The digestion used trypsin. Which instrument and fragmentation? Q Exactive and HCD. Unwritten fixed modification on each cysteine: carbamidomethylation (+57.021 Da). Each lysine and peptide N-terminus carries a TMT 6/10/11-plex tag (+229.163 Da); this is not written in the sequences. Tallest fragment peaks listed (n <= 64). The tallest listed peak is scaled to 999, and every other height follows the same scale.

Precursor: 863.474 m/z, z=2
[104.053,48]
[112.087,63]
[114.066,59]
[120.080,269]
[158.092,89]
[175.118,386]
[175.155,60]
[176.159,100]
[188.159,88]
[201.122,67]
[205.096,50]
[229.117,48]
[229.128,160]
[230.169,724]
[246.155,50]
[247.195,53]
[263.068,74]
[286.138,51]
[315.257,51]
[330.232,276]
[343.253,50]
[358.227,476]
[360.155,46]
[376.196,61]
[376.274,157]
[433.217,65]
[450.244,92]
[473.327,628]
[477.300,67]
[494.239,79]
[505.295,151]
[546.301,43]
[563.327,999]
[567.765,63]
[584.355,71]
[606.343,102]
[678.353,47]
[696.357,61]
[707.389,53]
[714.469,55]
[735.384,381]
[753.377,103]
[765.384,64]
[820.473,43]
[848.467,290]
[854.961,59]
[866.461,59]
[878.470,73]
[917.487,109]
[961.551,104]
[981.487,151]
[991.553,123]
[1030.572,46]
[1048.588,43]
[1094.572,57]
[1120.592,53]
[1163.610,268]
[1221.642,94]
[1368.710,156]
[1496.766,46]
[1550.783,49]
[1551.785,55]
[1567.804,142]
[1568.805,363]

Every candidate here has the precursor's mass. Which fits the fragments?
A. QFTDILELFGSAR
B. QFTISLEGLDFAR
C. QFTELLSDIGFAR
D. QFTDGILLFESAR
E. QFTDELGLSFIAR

C. Matched b and y ions stand at 8 for A, 10 for B, 19 for C, 8 for D and 8 for E.

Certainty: confident, 99%
Fragment annotation: immonium R-17 (112.087), immonium F (120.080), y1-17 (158.092), y1 (175.118), int LS (201.122), int GF (205.096), int DI (229.117), y2-17 (229.128), tag ion (230.169), y2 (246.155), int DIG (286.138), a1 (330.232), b1 (358.227), y3-17 (376.196), y4-17 (433.217), y4 (450.244), a2 (477.300), b2 (505.295), y5-17 (546.301), y5 (563.327), b3 (606.343), y6 (678.353), a4 (707.389), b4 (735.384), y7 (765.384), a5 (820.473), b5 (848.467), prec-17^2 (854.961), y8 (878.470), b6 (961.551), y9 (991.553), b7-18 (1030.572), b7 (1048.588), y10 (1120.592), b8 (1163.610), y11 (1221.642), y12 (1368.710)